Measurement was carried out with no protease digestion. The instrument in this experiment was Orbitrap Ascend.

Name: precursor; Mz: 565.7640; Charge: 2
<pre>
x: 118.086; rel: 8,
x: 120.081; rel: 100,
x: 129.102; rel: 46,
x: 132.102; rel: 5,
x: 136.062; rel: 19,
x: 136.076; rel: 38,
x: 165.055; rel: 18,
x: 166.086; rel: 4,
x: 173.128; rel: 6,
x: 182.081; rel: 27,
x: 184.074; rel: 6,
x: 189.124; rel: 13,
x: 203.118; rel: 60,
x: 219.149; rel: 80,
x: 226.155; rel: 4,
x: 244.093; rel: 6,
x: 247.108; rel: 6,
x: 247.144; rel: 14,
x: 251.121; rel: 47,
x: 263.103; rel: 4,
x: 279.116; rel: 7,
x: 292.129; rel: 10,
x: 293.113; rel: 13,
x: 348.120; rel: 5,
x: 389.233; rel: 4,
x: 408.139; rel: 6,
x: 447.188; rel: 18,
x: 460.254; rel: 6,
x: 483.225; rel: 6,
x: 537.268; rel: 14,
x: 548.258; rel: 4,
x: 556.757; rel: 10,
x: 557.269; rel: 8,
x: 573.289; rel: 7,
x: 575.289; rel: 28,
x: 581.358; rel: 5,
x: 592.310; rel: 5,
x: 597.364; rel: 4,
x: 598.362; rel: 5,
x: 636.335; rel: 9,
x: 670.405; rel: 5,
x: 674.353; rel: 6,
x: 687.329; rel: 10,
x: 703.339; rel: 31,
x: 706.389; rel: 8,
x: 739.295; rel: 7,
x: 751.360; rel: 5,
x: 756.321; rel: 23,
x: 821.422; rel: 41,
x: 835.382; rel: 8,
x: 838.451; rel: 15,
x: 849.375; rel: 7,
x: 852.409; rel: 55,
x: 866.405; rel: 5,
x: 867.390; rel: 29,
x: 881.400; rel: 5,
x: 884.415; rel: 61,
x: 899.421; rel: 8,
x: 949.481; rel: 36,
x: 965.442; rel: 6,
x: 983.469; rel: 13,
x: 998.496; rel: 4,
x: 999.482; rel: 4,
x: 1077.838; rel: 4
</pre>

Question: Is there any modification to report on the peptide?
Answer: No.

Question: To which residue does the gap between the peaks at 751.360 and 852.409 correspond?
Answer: Between the peaks lies a gap of 101.049, matching threonine (T), for which the residue mass is 101.048.

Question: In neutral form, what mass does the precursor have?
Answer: 1129.513 Da = 2 × (m/z − 1.00728).

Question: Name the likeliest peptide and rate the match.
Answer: FMTDVKENF
Chance of being right: 99%

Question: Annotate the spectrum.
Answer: immonium F 120.081, y1 166.086, a2 251.121, y2-NH3 263.103, b2 279.116, int MTD 348.120, int MTDV 447.188, b8²⁺ 483.225, y4 537.268, precursor-H2O²⁺ 556.757, y5 636.335, y6 751.360, y7-NH3 835.382, y7 852.409, b8 965.442
Another precursor seems to contribute: FVKPSFDQY, charge 2, m/z 565.78; its peaks: y1 182.081, b2 247.144, b6 706.389, y6 756.321, b7 821.422, y7 884.415, b8 949.481